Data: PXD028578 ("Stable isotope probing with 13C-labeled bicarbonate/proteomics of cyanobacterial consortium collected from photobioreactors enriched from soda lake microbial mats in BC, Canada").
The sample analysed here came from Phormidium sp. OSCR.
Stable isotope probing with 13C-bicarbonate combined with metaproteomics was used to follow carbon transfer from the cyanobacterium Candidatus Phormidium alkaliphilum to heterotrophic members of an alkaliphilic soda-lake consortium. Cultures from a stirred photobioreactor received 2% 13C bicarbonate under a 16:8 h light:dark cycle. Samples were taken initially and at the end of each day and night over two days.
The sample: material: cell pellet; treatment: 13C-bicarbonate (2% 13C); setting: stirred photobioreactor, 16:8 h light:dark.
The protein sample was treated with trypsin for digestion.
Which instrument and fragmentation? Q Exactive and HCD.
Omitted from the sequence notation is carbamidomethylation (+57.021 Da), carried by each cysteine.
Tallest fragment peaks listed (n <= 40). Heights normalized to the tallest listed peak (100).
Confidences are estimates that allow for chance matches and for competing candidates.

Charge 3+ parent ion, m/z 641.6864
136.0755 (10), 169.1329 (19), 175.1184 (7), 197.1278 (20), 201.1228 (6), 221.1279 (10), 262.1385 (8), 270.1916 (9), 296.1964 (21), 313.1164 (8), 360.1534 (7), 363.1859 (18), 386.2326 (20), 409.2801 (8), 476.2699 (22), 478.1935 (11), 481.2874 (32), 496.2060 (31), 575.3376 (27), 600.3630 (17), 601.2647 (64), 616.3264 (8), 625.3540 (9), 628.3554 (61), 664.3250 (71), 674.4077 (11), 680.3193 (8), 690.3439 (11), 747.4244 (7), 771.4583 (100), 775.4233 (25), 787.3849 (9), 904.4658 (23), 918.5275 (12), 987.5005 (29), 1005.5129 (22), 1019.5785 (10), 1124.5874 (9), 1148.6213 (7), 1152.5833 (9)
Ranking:
- RLPNFFETFPVVLTDK (99%)
Molecular formula: C92H139N21O24
Precursor error: +3.7 ppm
Neutral mass: 1922.037 Da
Residues whose order the peaks leave open: R1-L2, P3-N4, D15-K16
Annotation:
262.1385 y2+
363.1859 y3+
476.2699 y4+
575.3376 y5+
674.4077 y6+
771.4583 y7+
386.2326 y7++
918.5275 y8+
1019.5785 y9+
1148.6213 y10+
270.1916 b2+
481.2874 b4+
628.3554 b5+
775.4233 b6+
904.4658 b7+
1005.5129 b8+
1152.5833 b9+
175.1184 b3-H2O++
987.5005 b8-H2O+
600.3630 a5+
747.4244 a6+
1124.5874 a9+
169.1329 internal-PV-CO
197.1278 internal-PV
296.1964 internal-PVV
409.2801 internal-PVVL
625.3540 internal-PVVLTD